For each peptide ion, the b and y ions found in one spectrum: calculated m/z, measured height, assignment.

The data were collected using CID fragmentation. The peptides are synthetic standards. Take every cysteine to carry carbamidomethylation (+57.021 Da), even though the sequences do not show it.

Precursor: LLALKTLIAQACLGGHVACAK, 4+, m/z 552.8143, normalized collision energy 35
218.150 1% [y2]; 225.112 1% [y4^2]; 227.175 48% [b2]; 229.120 2% [y6^3]; 248.127 1% [y7^3]; 267.134 1% [y8^3]; 270.199 1% [b5^2]; 274.647 1% [y5^2]; 298.213 13% [b3]; 343.176 3% [y6^2]
358.172 4% [y10^3]; 377.265 3% [b7^2]; 378.181 2% [y3]; 381.851 6% [y11^3]; 400.198 11% [y8^2]; 411.297 13% [b4]; 424.538 25% [y12^3]; 433.807 9% [b8^2]; 448.217 84% [y13^3]; 456.740 16% [y9^2]
469.326 18% [b9^2]; 485.911 20% [y14^3]; 533.355 35% [b10^2]; 536.755 49% [y10^2]; 539.392 16% [b5]; 548.286 1% [y5]; 557.289 1% [y16^3]; 568.874 13% [b11^2]; 572.273 46% [y11^2]; 587.347 3% [b17^3]
599.987 25% [y17^3]; 636.303 61% [y12^2]; 637.682 77% [y18^3]; 640.439 11% [b6]; 648.889 2% [b12^2]; 664.369 5% [b19^3]; 671.821 100% [y13^2]; 699.055 53% [y20^3]; 705.431 4% [b13^2]; 728.363 18% [y14^2]
733.942 3% [b14^2]; 742.366 4% [y7]; 753.523 22% [b7]; 762.453 4% [b15^2]; 784.905 3% [y15^2]; 799.388 2% [y8]; 835.429 6% [y16^2]; 866.607 24% [b8]; 880.516 1% [b17^2]; 912.472 1% [y9]
937.644 9% [b9]; 956.019 1% [y18^2]; 991.537 1% [y19^2]; 996.050 1% [b19^2]; 1031.569 1% [b20^2]; 1065.703 2% [b10]; 1072.503 1% [y10]; 1136.740 1% [b11]

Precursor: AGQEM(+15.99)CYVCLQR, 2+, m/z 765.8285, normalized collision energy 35
257.124 2% [b3]; 303.178 10% [y2]; 386.167 3% [b4]; 416.262 16% [y3]; 533.202 6% [b5]; 573.249 1% [y8^2]; 576.292 100% [y4]; 637.770 3% [y9^2]; 675.361 31% [y5]; 693.233 16% [b6]
701.799 11% [y10^2]; 730.310 4% [y11^2]; 838.424 22% [y6]; 856.296 9% [b7]; 955.365 40% [b8]; 998.455 30% [y7]; 1115.396 13% [b9]; 1145.490 24% [y8]; 1228.479 13% [b10]; 1274.533 11% [y9]
1356.538 16% [b11]

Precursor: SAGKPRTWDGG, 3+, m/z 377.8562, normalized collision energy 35
133.061 5% [y2]; 159.076 19% [b2]; 172.600 1% [b4^2]; 216.098 1% [b3]; 221.126 1% [b5^2]; 248.088 4% [y3]; 299.177 1% [b6^2]; 344.193 3% [b4]; 346.162 1% [y6^2]; 349.701 2% [b7^2]
394.688 1% [y7^2]; 434.167 1% [y4]; 441.246 1% [b5]; 442.741 15% [b8^2]; 458.735 1% [y8^2]; 487.246 100% [y9^2]; 500.254 54% [b9^2]; 522.765 19% [y10^2]; 528.765 84% [b10^2]; 535.215 1% [y5]
597.347 1% [b6]; 691.316 1% [y6]; 698.394 1% [b7]; 788.369 3% [y7]; 884.474 1% [b8]

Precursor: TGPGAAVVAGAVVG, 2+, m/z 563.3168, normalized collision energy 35
159.076 1% [b2]; 175.108 10% [y2]; 256.129 1% [b3]; 274.176 4% [y3]; 313.151 1% [b4]; 345.213 1% [y4]; 384.188 3% [b5]; 402.235 13% [y5]; 455.225 6% [b6]; 473.272 19% [y6]
554.293 30% [b7]; 572.340 7% [y7]; 653.362 16% [b8]; 671.409 7% [y8]; 724.399 15% [b9]; 742.446 3% [y9]; 781.420 3% [b10]; 813.483 1% [y10]; 852.457 10% [b11]; 870.504 1% [y11]
951.526 100% [b12]; 1024.579 1% [y13]

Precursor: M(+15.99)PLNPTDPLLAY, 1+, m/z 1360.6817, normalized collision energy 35
472.222 9% [b4]; 479.286 1% [y4]; 569.275 1% [b5]; 576.339 19% [y5]; 670.323 5% [b6]; 691.366 2% [y6]; 785.350 90% [b7]; 792.414 1% [y7]; 882.403 1% [b8]; 889.467 51% [y8]
995.487 14% [b9]; 1003.509 30% [y9]; 1108.571 62% [b10]; 1116.594 9% [y10]; 1179.608 100% [b11]; 1213.646 2% [y11]

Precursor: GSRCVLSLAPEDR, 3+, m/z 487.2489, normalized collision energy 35
145.061 1% [b2]; 175.119 1% [y1]; 210.098 1% [y3^2]; 231.100 1% [b4^2]; 258.624 17% [y4^2]; 280.634 1% [b5^2]; 290.146 2% [y2]; 294.143 7% [y5^2]; 301.162 1% [b3]; 337.176 8% [b6^2]
350.685 2% [y6^2]; 380.692 4% [b7^2]; 394.201 6% [y7^2]; 419.188 3% [y3]; 437.234 25% [b8^2]; 461.193 1% [b4]; 472.753 77% [b9^2]; 500.277 1% [y9^2]; 516.241 100% [y4]; 521.279 2% [b10^2]
560.261 1% [b5]; 580.292 1% [y10^2]; 585.800 4% [b11^2]; 587.278 20% [y5]; 643.314 1% [b12^2]; 658.343 14% [y11^2]; 673.345 8% [b6]; 700.362 4% [y6]; 760.377 3% [b7]; 787.394 7% [y7]
873.461 3% [b8]; 900.479 1% [y8]; 944.498 6% [b9]; 1170.594 1% [b11]

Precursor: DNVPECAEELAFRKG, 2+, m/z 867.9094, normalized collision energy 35
329.146 1% [b3]; 360.235 17% [y3]; 426.198 4% [b4]; 475.259 4% [y8^2]; 507.304 16% [y4]; 555.241 5% [b5]; 578.341 11% [y5]; 590.793 14% [y10^2]; 655.314 7% [y11^2]; 691.425 14% [y6]
703.840 100% [y12^2]; 715.272 4% [b6]; 753.375 33% [y13^2]; 766.346 16% [b13^2]; 786.309 15% [b7]; 810.396 62% [y14^2]; 820.468 24% [y7]; 830.393 73% [b14^2]; 915.351 4% [b8]; 949.510 11% [y8]
1020.547 16% [y9]; 1044.394 5% [b9]; 1157.478 4% [b10]; 1180.578 6% [y10]; 1228.515 5% [b11]; 1309.620 4% [y11]; 1375.583 3% [b12]; 1406.673 36% [y12]; 1531.685 3% [b13]

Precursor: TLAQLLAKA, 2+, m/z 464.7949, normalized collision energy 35
215.139 25% [b2]; 218.150 8% [y2]; 258.181 1% [y5^2]; 286.176 5% [b3]; 289.187 11% [y3]; 322.211 1% [y6^2]; 357.729 2% [y7^2]; 402.271 8% [y4]; 414.235 7% [b4]; 414.271 7% [y8^2]
420.271 100% [b8^2]; 515.355 7% [y5]; 527.319 9% [b5]; 640.403 23% [b6]; 643.414 9% [y6]; 711.440 42% [b7]; 714.451 75% [y7]; 827.535 1% [y8]; 839.535 3% [b8]

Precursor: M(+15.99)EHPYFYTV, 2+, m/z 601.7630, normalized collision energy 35
219.134 14% [y2]; 256.102 1% [b4^2]; 277.085 1% [b2]; 382.197 7% [y3]; 411.168 1% [b6^2]; 414.144 2% [b3]; 492.700 8% [b7^2]; 511.197 4% [b4]; 528.245 1% [y8^2]; 529.266 13% [y4]
543.224 100% [b8^2]; 674.260 4% [b5]; 692.329 1% [y5]; 789.382 2% [y6]; 821.329 18% [b6]; 926.441 1% [y7]; 984.392 40% [b7]; 1055.483 1% [y8]; 1085.440 16% [b8]

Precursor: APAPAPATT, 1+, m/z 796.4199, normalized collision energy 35
240.134 4% [b3]; 292.150 1% [y3]; 337.187 13% [b4]; 389.203 48% [y4]; 408.224 34% [b5]; 460.240 2% [y5]; 505.277 3% [b6]; 557.293 100% [y6]; 576.314 16% [b7]; 628.330 18% [y7]
677.362 23% [b8]; 725.383 6% [y8]

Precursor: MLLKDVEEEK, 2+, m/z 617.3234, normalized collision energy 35
245.132 27% [b2]; 276.155 23% [y2]; 301.173 1% [b5^2]; 317.158 1% [y5^2]; 358.216 17% [b3]; 405.198 11% [y3]; 415.228 1% [b7^2]; 438.719 10% [y7^2]; 479.749 1% [b8^2]; 486.311 8% [b4]
495.261 70% [y8^2]; 534.241 12% [y4]; 544.271 2% [b9^2]; 551.803 35% [y9^2]; 601.338 28% [b5]; 633.309 31% [y5]; 700.406 10% [b6]; 748.336 100% [y6]; 829.449 21% [b7]; 876.431 85% [y7]
958.491 43% [b8]; 989.515 75% [y8]; 1087.534 18% [b9]; 1102.599 9% [y9]

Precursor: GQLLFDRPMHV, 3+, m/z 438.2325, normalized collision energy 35
128.076 1% [y2^2]; 186.087 21% [b2]; 193.596 1% [y3^2]; 242.123 1% [y4^2]; 255.145 1% [y2]; 299.171 10% [b3]; 320.173 2% [y5^2]; 377.687 7% [y6^2]; 386.186 1% [y3]; 412.255 4% [b4]
415.730 12% [b7^2]; 451.221 26% [y7^2]; 464.256 1% [b8^2]; 483.238 2% [y4]; 507.763 40% [y8^2]; 529.776 1% [b9^2]; 559.324 1% [b5]; 564.305 100% [y9^2]; 598.306 3% [b10^2]; 628.334 1% [y10^2]
639.340 1% [y5]; 674.351 2% [b6]; 754.366 1% [y6]; 830.452 1% [b7]; 901.435 1% [y7]

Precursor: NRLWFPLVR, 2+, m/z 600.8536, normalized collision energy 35
175.119 24% [y1]; 271.151 35% [b2]; 274.187 5% [y2]; 316.200 1% [y5^2]; 359.195 4% [b5^2]; 384.235 8% [b3]; 387.271 2% [y3]; 407.722 30% [b6^2]; 409.240 1% [y6^2]; 464.264 17% [b7^2]
465.782 20% [y7^2]; 484.324 74% [y4]; 513.798 7% [b8^2]; 543.832 17% [y8^2]; 570.315 24% [b4]; 631.393 65% [y5]; 717.383 72% [b5]; 814.436 1% [b6]; 817.472 97% [y6]; 927.520 45% [b7]
930.556 100% [y7]; 1026.588 86% [b8]

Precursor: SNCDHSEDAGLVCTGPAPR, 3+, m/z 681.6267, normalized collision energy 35
249.145 1% [y5^2]; 272.172 19% [y2]; 343.209 6% [y3]; 351.119 2% [b6^2]; 362.113 1% [b3]; 379.684 11% [y7^2]; 415.640 3% [b7^2]; 429.219 31% [y8^2]; 440.262 59% [y4]; 473.154 4% [b8^2]
477.140 4% [b4]; 497.283 60% [y5]; 508.672 8% [b9^2]; 537.183 6% [b10^2]; 593.725 65% [b11^2]; 598.331 43% [y6]; 607.303 10% [y12^2]; 614.199 6% [b5]; 643.259 100% [b12^2]; 701.231 2% [b6]
715.341 5% [y14^2]; 723.275 39% [b13^2]; 758.361 72% [y7]; 773.798 64% [b14^2]; 783.870 4% [y15^2]; 802.309 61% [b15^2]; 830.273 8% [b7]; 841.384 5% [y16^2]; 850.836 7% [b16^2]; 857.430 32% [y8]
886.354 63% [b17^2]; 921.399 8% [y17^2]; 934.881 7% [b18^2]; 945.300 3% [b8]; 970.514 4% [y9]; 978.420 2% [y18^2]; 1016.337 13% [b9]; 1027.535 2% [y10]; 1073.359 4% [b10]; 1098.572 1% [y11]
1186.443 15% [b11]; 1285.511 9% [b12]; 1603.611 1% [b15]